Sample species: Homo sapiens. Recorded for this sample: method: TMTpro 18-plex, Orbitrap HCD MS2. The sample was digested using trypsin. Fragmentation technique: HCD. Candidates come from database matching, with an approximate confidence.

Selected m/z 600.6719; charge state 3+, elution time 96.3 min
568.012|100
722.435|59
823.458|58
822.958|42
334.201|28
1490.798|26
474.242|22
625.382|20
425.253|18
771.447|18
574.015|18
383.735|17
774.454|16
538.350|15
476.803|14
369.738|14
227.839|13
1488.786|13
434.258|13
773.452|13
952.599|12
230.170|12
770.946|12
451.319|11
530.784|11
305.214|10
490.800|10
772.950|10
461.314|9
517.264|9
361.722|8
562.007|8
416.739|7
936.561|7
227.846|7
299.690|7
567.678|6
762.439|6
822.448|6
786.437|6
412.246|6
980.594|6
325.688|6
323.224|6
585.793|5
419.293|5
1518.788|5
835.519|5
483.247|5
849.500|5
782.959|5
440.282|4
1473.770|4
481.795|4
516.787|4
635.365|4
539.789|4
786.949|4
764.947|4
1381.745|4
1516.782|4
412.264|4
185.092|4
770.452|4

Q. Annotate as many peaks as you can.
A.
451.319 y1+
538.350 y2+
625.382 y3+
722.435 y4+
361.722 y4++
835.519 y5+
936.561 y6+
461.314 b1+
299.690 b2++
483.247 b5++
539.789 b6++
334.201 b3-H3PO4++
383.735 b4-H3PO4++
434.258 b5-H3PO4++
474.242 b5-H2O++
980.594 b6-H3PO4+
490.800 b6-H3PO4++
530.784 b6-H2O++
568.012 prec-H3PO4+++
185.092 PS internal
305.214 intact tag

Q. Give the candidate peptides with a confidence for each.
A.
* (tmtpro)-RHS(ph)VTLPSSK(tmtpro)	99%

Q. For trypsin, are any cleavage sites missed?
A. 1 skipped, after R1.